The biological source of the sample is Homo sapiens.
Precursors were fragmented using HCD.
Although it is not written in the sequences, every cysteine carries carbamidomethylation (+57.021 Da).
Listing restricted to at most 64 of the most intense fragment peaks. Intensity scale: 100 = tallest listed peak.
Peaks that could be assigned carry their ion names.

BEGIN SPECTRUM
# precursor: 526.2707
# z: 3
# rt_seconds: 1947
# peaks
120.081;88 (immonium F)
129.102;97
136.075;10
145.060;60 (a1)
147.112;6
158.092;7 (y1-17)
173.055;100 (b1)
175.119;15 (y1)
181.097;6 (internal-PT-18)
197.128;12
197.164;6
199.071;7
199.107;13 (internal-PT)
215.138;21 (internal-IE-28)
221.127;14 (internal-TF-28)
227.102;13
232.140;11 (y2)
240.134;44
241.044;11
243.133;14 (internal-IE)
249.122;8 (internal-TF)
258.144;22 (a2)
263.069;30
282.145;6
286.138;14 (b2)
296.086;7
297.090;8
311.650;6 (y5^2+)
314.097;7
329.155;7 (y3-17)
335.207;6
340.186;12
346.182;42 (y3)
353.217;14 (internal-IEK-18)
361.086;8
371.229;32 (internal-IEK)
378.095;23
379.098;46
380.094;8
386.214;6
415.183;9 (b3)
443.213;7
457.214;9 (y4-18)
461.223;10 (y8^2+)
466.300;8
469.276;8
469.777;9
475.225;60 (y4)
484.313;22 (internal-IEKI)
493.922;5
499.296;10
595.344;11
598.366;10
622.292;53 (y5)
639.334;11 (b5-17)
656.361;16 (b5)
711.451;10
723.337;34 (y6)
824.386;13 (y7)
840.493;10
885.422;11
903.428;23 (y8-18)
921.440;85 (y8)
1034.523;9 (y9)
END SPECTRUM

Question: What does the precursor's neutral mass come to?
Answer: 1575.790 Da, found by subtracting 1.00728 from the m/z and multiplying the difference by 3.

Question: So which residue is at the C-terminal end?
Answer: R, arginine.

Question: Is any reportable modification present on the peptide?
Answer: Yes, modified as follows: carbamylation on the N-terminus.

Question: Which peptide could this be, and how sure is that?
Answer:
1. [Carbamyl]-EIEKIPTTFENGR, 0.99

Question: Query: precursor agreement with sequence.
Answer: m/z calculated: 526.2704. Resulting error: +0.6 ppm.

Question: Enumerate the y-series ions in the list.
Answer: y1, y2, y3, y4, y5, y6, y7, y8 and y9.